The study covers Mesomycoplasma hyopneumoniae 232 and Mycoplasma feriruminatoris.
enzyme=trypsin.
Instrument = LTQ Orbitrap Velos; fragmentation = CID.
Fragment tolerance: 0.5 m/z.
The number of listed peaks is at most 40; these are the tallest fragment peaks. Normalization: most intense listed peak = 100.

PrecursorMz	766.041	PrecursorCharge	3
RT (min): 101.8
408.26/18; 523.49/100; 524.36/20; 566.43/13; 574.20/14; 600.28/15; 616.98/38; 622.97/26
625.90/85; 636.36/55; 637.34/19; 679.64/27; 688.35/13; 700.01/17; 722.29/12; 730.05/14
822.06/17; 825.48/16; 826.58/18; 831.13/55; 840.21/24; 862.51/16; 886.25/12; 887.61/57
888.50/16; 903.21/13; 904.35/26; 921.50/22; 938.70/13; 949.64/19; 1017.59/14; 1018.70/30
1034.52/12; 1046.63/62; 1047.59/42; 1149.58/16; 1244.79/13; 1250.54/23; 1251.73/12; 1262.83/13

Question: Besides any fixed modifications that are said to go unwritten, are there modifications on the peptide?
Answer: None to report.

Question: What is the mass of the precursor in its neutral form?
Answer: The calculation (m/z − 1.00728) × 3 returns 2295.101 Da.

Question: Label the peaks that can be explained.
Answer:
m/z 408.26: y3
m/z 566.43: b10-H2O^2+
m/z 600.28: b5
m/z 616.98: b11-H2O^2+
m/z 622.97: y11-H2O^2+
m/z 625.90: b11^2+
m/z 636.36: y5
m/z 637.34: y5 M+1
m/z 688.35: y12^2+
m/z 822.06: b15-H2O^2+
m/z 831.13: b15^2+
m/z 840.21: y15-H2O^2+
m/z 862.51: y7
m/z 887.61: b16^2+
m/z 904.35: b8-NH3
m/z 921.50: b8
m/z 949.64: y8
m/z 1018.70: b18^2+
m/z 1034.52: b9
m/z 1046.63: y9
m/z 1047.59: y9 M+1
m/z 1149.58: b10
m/z 1250.54: b11
m/z 1251.73: b11 M+1
m/z 1262.83: y11

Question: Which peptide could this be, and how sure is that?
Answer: QDQNNSSFLDTPSLLIDFNK
Estimated confidence: 0.99

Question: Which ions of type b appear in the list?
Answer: b5, b8, b9, b10, b11, b15, b16 and b18.

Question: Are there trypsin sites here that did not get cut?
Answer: No missed cleavages.

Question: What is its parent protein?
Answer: Uncharacterized protein (mhp275, Q601C7, Mesomycoplasma hyopneumoniae), residues 311 to 330.

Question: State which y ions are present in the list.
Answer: y3, y5, y7, y8, y9, y11 and y12.